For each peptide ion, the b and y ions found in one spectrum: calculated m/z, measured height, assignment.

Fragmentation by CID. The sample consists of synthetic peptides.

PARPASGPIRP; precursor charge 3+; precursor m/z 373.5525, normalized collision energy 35
116.071 <2> y1, 163.103 <3> b3 2+, 169.097 <4> b2,
193.132 <1> y3 2+, 211.629 <3> b4 2+, 241.658 <52> y4 2+,
247.148 <10> b5 2+, 270.169 <15> y5 2+, 272.172 <9> y2,
290.664 <16> b6 2+, 313.685 <3> y6 2+, 319.174 <21> b7 2+,
325.198 <7> b3, 367.701 <85> b8 2+, 385.256 <19> y3,
397.730 <2> y8 2+, 424.243 <5> b9 2+, 475.780 <36> y9 2+,
482.309 <37> y4, 493.288 <13> b5, 502.293 <15> b10 2+,
511.299 <100> y10 2+, 539.330 <16> y5, 580.320 <9> b6,
626.362 <5> y6, 637.342 <18> b7, 697.399 <1> y7

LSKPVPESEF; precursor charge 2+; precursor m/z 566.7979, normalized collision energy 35
166.086 <4> y1, 201.123 <2> b2, 263.173 <1> b5 2+,
295.129 <2> y2, 329.218 <9> b3, 376.221 <1> b7 2+,
382.161 <4> y3, 419.737 <2> b8 2+, 426.271 <1> b4,
466.740 <2> y8 2+, 484.258 <29> b9 2+, 510.256 <1> y9 2+,
511.203 <1> y4, 525.340 <77> b5, 608.256 <100> y5,
622.392 <2> b6, 707.325 <1> y6, 751.435 <12> b7,
804.377 <38> y7, 838.467 <9> b8, 932.472 <9> y8,
967.509 <28> b9, 1019.504 <3> y9

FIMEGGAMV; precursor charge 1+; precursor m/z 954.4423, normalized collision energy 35
377.185 <1> y4, 392.200 <1> b3, 434.207 <2> y5,
521.243 <6> b4, 563.249 <10> y6, 578.264 <3> b5,
635.286 <5> b6, 694.290 <20> y7, 706.323 <58> b7,
807.374 <9> y8, 837.363 <100> b8

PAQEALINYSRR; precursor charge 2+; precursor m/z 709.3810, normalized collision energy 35
297.156 <36> b3, 331.220 <2> y2, 404.725 <2> y6 2+,
418.252 <3> y3, 426.198 <29> b4, 461.267 <2> y7 2+,
496.785 <100> y8 2+, 497.235 <100> b5, 561.307 <12> y9 2+,
581.315 <9> y4, 610.320 <38> b6, 622.325 <7> b11 2+,
625.336 <30> y10 2+, 660.855 <50> y11 2+, 695.358 <26> y5,
723.404 <12> b7, 808.442 <15> y6, 837.446 <9> b8,
921.526 <11> y7, 992.564 <19> y8, 1000.510 <6> b9,
1087.542 <5> b10, 1121.606 <5> y9, 1243.643 <54> b11,
1249.665 <2> y10, 1320.702 <1> y11

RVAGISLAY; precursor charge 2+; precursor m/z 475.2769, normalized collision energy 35
182.081 <72> y1, 249.163 <2> b5 2+, 253.118 <23> y2,
256.177 <1> b2, 327.214 <2> b3, 349.221 <19> b7 2+,
366.202 <4> y3, 384.740 <100> b8 2+, 453.234 <31> y4,
497.319 <28> b5, 566.318 <2> y5, 584.352 <5> b6,
623.340 <1> y6, 694.377 <1> y7, 697.436 <35> b7,
768.473 <97> b8, 793.445 <1> y8

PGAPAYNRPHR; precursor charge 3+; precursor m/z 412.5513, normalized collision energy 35
155.081 <17> b2, 175.119 <11> y1, 205.119 <1> y3 2+,
226.119 <17> b3, 283.169 <1> y4 2+, 312.178 <1> y2,
323.171 <1> b4, 340.191 <1> y5 2+, 394.208 <5> b5,
409.231 <1> y3, 414.212 <1> b8 2+, 421.723 <2> y6 2+,
457.241 <5> y7 2+, 462.738 <1> b9 2+, 505.768 <90> y8 2+,
531.267 <19> b10 2+, 541.286 <49> y9 2+, 557.272 <1> b6,
565.332 <1> y4, 569.797 <100> y10 2+, 671.315 <1> b7,
679.375 <1> y5, 827.416 <1> b8, 842.438 <1> y6,
913.475 <1> y7, 924.469 <1> b9

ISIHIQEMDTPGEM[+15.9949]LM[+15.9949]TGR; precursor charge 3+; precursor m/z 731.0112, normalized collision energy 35
226.137 <1> b4 2+, 232.140 <2> y2, 240.615 <1> y4 2+,
297.157 <1> y5 2+, 333.188 <10> y3, 411.229 <1> b7 2+,
435.196 <1> y7 2+, 451.266 <2> b4, 476.750 <1> b8 2+,
480.223 <15> y4, 512.234 <100> y9 2+, 534.263 <5> b9 2+,
562.757 <19> y10 2+, 564.350 <6> b5, 584.787 <39> b10 2+,
593.308 <26> y5, 633.313 <5> b11 2+, 685.791 <4> y12 2+,
692.409 <6> b6, 726.345 <1> b13 2+, 740.343 <7> y6,
750.312 <2> y13 2+, 799.863 <7> b14 2+, 814.342 <2> y14 2+,
821.452 <7> b7, 856.405 <8> b15 2+, 869.386 <4> y7,
926.407 <10> y8, 929.923 <13> b16 2+, 952.492 <5> b8,
980.447 <8> b17 2+, 995.955 <2> y17 2+, 1008.957 <17> b18 2+,
1023.460 <22> y9, 1039.471 <1> y18 2+, 1067.519 <7> b9,
1124.507 <4> y10, 1168.567 <31> b10, 1239.534 <1> y11,
1265.620 <1> b11, 1322.641 <1> b12, 1451.683 <1> b13

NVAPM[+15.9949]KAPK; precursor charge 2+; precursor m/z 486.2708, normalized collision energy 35
147.113 <4> y1, 214.119 <41> b2, 222.152 <3> y4 2+,
244.166 <15> y2, 285.156 <44> b3, 295.670 <1> y5 2+,
315.203 <2> y3, 329.173 <3> b6 2+, 344.197 <13> y6 2+,
364.692 <2> b7 2+, 379.715 <40> y7 2+, 382.208 <1> b4,
429.249 <34> y8 2+, 443.298 <9> y4, 657.339 <6> b6,
687.386 <100> y6, 728.376 <11> b7, 758.423 <99> y7,
825.429 <3> b8

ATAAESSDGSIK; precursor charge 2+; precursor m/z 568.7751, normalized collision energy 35
173.092 <5> b2, 244.129 <6> b3, 260.197 <2> y2,
315.166 <21> b4, 347.174 <4> y7 2+, 347.229 <4> y3,
404.250 <10> y4, 411.696 <3> y8 2+, 444.209 <34> b5,
447.214 <2> y9 2+, 482.733 <42> y10 2+, 519.277 <13> y5,
531.241 <13> b6, 533.257 <12> y11 2+, 606.309 <32> y6,
618.273 <5> b7, 693.341 <100> y7, 733.300 <7> b8,
790.321 <2> b9, 822.384 <82> y8, 877.353 <4> b10,
893.421 <49> y9, 964.458 <57> y10, 990.437 <27> b11,
1065.506 <1> y11

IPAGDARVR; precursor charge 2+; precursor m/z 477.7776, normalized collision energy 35
175.119 <9> y1, 211.144 <3> b2, 251.166 <7> y4 2+,
274.187 <3> y2, 282.181 <2> b3, 308.680 <1> y5 2+,
337.191 <2> y6 2+, 339.203 <6> b4, 341.188 <7> b7 2+,
372.709 <7> y7 2+, 421.236 <100> y8 2+, 430.288 <4> y3,
454.230 <22> b5, 501.326 <25> y4, 525.267 <3> b6,
616.353 <5> y5, 673.374 <6> y6, 681.368 <4> b7,
744.411 <5> y7, 780.436 <9> b8, 841.464 <2> y8

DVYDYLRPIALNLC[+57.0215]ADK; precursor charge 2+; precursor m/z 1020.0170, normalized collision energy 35
333.177 <10> y3, 378.166 <2> b3, 452.731 <1> y8 2+,
493.193 <23> b4, 493.208 <23> y4, 509.273 <2> y9 2+,
511.751 <1> b8 2+, 568.293 <1> b9 2+, 603.811 <2> b10 2+,
606.292 <12> y5, 635.850 <3> y11 2+, 656.256 <7> b5,
692.392 <2> y12 2+, 717.375 <2> b12 2+, 720.334 <24> y6,
769.340 <3> b6, 773.917 <100> b13 2+, 773.924 <100> y13 2+,
831.438 <12> y14 2+, 833.419 <16> y7, 853.932 <2> b14 2+,
889.451 <5> b15 2+, 904.456 <21> y8, 912.969 <25> y15 2+,
925.441 <52> b7, 946.964 <2> b16 2+, 962.503 <73> y16 2+,
1022.494 <1> b8, 1114.593 <47> y10, 1135.578 <31> b9,
1206.615 <16> b10, 1270.694 <11> y11, 1319.699 <38> b11,
1383.778 <5> y12, 1433.742 <19> b12, 1546.826 <22> b13,
1546.841 <22> y13, 1661.868 <1> y14, 1706.857 <10> b14,
1777.894 <9> b15, 1824.931 <1> y15, 1892.921 <12> b16,
1924.000 <1> y16

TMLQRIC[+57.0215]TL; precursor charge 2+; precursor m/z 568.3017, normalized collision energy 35
233.095 <43> b2, 233.150 <43> y2, 315.673 <1> b5 2+,
331.686 <1> y5 2+, 346.180 <8> b3, 372.215 <2> b6 2+,
393.180 <30> y3, 452.231 <40> b7 2+, 452.258 <40> y7 2+,
474.238 <7> b4, 502.754 <62> b8 2+, 506.264 <9> y4,
517.778 <3> y8 2+, 630.339 <19> b5, 662.365 <21> y5,
743.423 <60> b6, 790.424 <30> y6, 903.454 <100> b7,
903.508 <100> y7, 1004.502 <5> b8, 1034.549 <1> y8